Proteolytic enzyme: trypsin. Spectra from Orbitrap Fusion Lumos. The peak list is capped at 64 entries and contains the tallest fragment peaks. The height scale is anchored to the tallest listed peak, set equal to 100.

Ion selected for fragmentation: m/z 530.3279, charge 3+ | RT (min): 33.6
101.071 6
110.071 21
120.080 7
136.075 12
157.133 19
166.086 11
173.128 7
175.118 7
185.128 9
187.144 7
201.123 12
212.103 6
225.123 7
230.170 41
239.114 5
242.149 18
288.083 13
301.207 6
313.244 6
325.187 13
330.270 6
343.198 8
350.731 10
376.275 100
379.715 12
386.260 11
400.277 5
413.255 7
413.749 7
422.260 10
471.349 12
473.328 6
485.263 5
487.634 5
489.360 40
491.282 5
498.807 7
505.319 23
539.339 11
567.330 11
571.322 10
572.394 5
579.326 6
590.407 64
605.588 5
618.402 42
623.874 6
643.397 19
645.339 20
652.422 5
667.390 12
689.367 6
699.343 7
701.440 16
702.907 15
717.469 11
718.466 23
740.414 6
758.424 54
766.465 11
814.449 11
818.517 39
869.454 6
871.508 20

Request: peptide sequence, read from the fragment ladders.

Precursor neutral mass is 1587.962 Da (m/z 530.3279, charge state 3+).

For the y series, read from the C-terminus and start from water plus a proton (19.018):
y1 376.275: +357.257 = K(+229.16)
y2 489.360: +113.085 = L/I
y3 590.407: +101.047 = T
y4 718.466: +128.059 = Q
MH+ - last y ion: 870.50 = a gap, left open

b series, N-terminal end first, starting from the mass of a proton (1.007):
b2 471.349: +470.342 = a gap that may be K(+229.16) + L/I (this step gives no order)
b4 643.397: +172.048 = a gap that may be D + G (this step gives no order)
b5 758.424: +115.027 = D
b6 871.508: +113.084 = L/I

From these steps alone: [470.342][172.048]DLQTLK[TMT6plex]. L = Leu or Ile.

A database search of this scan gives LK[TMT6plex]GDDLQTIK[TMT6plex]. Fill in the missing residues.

- LK[TMT6plex]: calculated 470.342, observed 470.342
- GD: calculated 172.048, observed 172.048
Peptide mass: 1587.960 Da (calculated).

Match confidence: near certain
Identified fragments:
101.071,imm(Q)
230.170,intact tag
242.149,int(LQ)
288.083,int(GDD)
325.187,int(LQT-H2O)
343.198,int(LQT)
350.731,y4-H2O++
376.275,y1+
379.715,b5++
471.349,b2+
489.360,y2+
491.282,b7-H2O++
572.394,y3-H2O+
590.407,y3+
643.397,b4+
645.339,int(K[TMT6plex]GDD)
701.440,y4-NH3+
718.466,y4+
740.414,b5-H2O+
758.424,b5+
871.508,b6+